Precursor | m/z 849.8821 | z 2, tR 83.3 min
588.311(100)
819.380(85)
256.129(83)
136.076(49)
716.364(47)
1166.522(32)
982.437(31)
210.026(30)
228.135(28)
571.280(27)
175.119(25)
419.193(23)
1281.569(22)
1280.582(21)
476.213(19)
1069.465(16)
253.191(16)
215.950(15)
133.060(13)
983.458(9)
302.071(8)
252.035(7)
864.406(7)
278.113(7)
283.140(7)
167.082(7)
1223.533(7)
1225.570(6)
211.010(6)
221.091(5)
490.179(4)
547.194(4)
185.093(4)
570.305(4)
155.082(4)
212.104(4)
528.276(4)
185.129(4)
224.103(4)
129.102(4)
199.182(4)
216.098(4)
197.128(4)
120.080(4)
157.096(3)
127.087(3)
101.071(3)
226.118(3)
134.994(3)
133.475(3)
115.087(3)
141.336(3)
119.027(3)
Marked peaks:
588.311,y5
819.380,y8
256.129,b3
136.076,immonium Y
716.364,y7
1166.522,y11
982.437,y9
228.135,a3
571.280,y5-NH3
175.119,y1
419.193,b4
1280.582,y13
476.213,b5
1069.465,y10
278.113,YGG internal
167.082,PS-H2O internal
1223.533,y12
221.091,YG internal
185.093,PS internal
570.305,y5-H2O
155.082,GP internal
212.104,GGP internal
216.098,SQ internal
157.096,PS-CO internal
127.087,GP-CO internal
101.071,immonium Q
226.118,GAP internal
Suggested sequence: [+27.9949]-GGLYGGPSYCGAPTSQR
Estimated confidence: low, 40%

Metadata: The protein sample was treated with trypsin for digestion. Source instrument: Q Exactive HF.